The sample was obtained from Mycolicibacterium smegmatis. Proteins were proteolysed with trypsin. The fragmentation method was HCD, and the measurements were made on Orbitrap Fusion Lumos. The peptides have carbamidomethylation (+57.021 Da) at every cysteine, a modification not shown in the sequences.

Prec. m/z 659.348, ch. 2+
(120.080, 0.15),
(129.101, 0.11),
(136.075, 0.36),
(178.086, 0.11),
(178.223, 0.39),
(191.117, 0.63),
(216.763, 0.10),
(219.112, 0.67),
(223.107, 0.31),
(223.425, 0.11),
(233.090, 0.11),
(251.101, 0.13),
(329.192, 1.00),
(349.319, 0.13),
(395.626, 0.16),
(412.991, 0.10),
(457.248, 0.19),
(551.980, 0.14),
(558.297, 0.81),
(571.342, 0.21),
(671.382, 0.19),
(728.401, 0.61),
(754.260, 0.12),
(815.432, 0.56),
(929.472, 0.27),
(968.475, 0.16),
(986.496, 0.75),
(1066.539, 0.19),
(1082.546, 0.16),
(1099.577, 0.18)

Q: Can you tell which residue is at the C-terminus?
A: That is arginine (R).

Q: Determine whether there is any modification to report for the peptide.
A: No modifications to list.

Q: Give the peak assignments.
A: y3 (329.192), y4 (457.248), y5 (558.297), y6 (671.382), y7 (728.401), y8 (815.432), y9 (929.472), y10 (986.496), y11 (1099.577), b2 (219.112), y11-NH3 (1082.546), a2 (191.117), immonium F (120.080)

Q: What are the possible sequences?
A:
- AFLGNSGITQPGR, very strong

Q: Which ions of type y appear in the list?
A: y3, y4, y5, y6, y7, y8, y9, y10 and y11.